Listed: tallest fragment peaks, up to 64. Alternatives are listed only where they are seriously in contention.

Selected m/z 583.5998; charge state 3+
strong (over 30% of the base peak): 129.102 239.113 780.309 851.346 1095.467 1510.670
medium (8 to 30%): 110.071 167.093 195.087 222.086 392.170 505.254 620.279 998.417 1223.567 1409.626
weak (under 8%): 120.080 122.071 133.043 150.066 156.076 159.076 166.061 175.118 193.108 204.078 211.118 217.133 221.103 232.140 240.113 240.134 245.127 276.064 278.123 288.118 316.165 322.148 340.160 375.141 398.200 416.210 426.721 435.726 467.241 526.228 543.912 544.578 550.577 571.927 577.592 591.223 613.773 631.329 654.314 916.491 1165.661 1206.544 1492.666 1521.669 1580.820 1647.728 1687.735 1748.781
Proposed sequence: THTGEKPFAC[Carbamidomethyl]DIC[Carbamidomethyl]GR
Match confidence: 99%
Not ruled out: none in contention
Mods: carbamidomethylation on C10 and carbamidomethylation on C13
Theoretical neutral mass: 1747.7770 Da
Precursor error: +0.3 ppm
Explained intensity: 74%
Bond coverage: 13 of 14
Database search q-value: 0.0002
Neutral mass: 1747.778 Da
Order not shown by the fragments: G4-E5
Explained peaks: imm H (110.071), imm F (120.080), imm C(cam) (133.043), int TG (159.076), y1 (175.118), a2 (211.118), int PF-CO (217.133), b2-H2O (221.103), y2 (232.140), b2 (239.113), int PF (245.127), int C[Carbamidomethyl]D (276.064), int TGE (288.118), int PFA (316.165), b3-H2O (322.148), b3 (340.160), y3-NH3 (375.141), y3 (392.170), int TGEK (416.210), y4 (505.254), b5 (526.228), precursor-H2O^3 (577.592), int PFAC[Carbamidomethyl]D (591.223), y5 (620.279), b6 (654.314), y6 (780.309), y7 (851.346), y8 (998.417), y9 (1095.467), y10-NH3 (1206.544), y10 (1223.567), y12 (1409.626), y13-H2O (1492.666), y13 (1510.670), y14 (1647.728), precursor (1748.781)

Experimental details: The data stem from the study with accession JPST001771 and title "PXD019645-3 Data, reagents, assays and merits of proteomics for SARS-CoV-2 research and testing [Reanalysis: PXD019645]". Experimental condition: material: cells. Proteolysis was carried out with trypsin. The instrument in this experiment was Orbitrap Fusion Lumos.